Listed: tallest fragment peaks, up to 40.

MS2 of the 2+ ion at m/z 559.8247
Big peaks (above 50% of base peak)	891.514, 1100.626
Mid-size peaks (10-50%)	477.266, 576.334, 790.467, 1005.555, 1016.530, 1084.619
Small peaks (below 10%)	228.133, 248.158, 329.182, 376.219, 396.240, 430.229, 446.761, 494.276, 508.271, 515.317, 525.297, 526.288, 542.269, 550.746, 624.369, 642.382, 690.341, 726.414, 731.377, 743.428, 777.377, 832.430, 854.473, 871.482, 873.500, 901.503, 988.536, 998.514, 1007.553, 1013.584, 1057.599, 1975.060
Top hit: LNTK[+86.0368]VTGATK
Assignment confidence: 0.90
Other possibilities: nothing close
PTMs: hydroxyisobutyrylation on K4; Calculated mass: 1117.6343 Da; Precursor mass error: +0.5 ppm; Explained intensity: 58%; Bond coverage: 7 of 9; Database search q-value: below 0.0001; Protein's organism: Mus musculus; Precursor neutral mass: 1117.635 Da; Stretches of unproven order: G7-A8, T9-K10
Fragment assignments:
228.133,b2
248.158,y2
329.182,b3
376.219,y4
430.229,int(NTK[+86.0368])
477.266,y5
494.276,y9-18^2+
525.297,b4-18
526.288,b4-17
576.334,y6
624.369,b5-18
642.382,b5
743.428,b6
790.467,y7
871.482,b8
873.500,y8-18
891.514,y8
988.536,y9-17
1005.555,y9

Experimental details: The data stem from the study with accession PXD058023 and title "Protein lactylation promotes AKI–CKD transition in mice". Biological source: Mus musculus. The sample: material: kidney. The digestion used trypsin. Instrument of acquisition: timsTOF Pro. Charge deconvolution was applied to those fragments whose charge was readable.